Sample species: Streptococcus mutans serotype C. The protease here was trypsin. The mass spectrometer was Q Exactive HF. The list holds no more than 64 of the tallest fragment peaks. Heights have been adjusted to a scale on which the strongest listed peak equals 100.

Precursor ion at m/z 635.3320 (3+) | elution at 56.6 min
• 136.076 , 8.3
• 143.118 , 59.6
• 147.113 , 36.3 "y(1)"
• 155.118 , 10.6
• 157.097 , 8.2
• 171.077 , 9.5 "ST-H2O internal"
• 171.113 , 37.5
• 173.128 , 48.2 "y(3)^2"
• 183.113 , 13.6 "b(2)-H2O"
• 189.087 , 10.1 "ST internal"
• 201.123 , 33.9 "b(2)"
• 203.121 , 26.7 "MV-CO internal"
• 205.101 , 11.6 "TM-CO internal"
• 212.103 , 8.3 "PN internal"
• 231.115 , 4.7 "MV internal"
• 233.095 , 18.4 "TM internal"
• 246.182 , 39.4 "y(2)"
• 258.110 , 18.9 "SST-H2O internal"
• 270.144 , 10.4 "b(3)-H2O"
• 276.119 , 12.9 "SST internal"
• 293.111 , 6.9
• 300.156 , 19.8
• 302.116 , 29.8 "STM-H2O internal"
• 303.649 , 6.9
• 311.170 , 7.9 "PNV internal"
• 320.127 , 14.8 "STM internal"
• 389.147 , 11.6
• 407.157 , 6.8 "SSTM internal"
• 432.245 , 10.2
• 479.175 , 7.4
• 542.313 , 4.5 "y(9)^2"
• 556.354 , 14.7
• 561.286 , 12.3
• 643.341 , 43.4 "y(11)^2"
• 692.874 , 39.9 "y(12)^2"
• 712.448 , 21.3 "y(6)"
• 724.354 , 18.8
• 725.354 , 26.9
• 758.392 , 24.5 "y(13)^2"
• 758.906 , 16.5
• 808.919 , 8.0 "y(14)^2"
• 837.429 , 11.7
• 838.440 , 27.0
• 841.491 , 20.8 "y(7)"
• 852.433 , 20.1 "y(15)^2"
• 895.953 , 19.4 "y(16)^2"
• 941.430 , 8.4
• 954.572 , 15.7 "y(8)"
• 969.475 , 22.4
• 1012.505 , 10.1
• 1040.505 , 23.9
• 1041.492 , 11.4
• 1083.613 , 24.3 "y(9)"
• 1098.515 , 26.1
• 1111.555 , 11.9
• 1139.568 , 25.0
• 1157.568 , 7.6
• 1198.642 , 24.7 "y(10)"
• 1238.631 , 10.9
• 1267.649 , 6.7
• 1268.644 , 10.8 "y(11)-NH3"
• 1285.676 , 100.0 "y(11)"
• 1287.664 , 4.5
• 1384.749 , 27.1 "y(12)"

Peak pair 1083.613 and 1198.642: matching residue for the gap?
The observed gap, 115.029, agrees with the residue mass of aspartate (D), 115.027.

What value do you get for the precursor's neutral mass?
1902.974 Da, from (m/z − 1.00728) × 3.

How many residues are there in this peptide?
17 amino acid residues.

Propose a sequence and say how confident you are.
#1 LSSTMVSDELERPNVVK [confident, 99%]